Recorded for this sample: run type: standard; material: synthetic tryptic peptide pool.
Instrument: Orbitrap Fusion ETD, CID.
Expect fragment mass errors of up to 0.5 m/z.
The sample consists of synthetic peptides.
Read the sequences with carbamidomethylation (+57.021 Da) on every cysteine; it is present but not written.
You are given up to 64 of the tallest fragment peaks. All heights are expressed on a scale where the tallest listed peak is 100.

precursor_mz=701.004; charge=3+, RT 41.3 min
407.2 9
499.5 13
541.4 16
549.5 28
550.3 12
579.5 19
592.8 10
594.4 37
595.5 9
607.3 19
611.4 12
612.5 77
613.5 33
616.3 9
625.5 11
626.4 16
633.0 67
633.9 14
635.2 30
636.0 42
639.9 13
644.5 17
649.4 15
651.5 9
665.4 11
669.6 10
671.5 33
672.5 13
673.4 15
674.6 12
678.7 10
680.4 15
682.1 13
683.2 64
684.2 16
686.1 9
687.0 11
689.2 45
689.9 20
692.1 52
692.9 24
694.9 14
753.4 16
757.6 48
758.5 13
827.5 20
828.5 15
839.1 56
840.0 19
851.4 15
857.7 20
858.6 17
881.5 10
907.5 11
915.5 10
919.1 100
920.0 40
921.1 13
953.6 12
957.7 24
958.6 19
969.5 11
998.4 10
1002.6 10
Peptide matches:
  YTCYTAAICGLPVHATFR - 0.99
PTMs: only the fixed ones; Calculated monoisotopic mass: 2099.9921 Da; Bonds covered: 10 of 17; Order not fixed by the main ion series: G10-L11, P12-R18
Annotated peaks:
499.5 y9++
579.5 y10++
636.0 y11++
671.5 y12++
689.2 b5
757.6 y14++
827.5 y7
839.1 y15++
919.1 y16++
969.5 y17++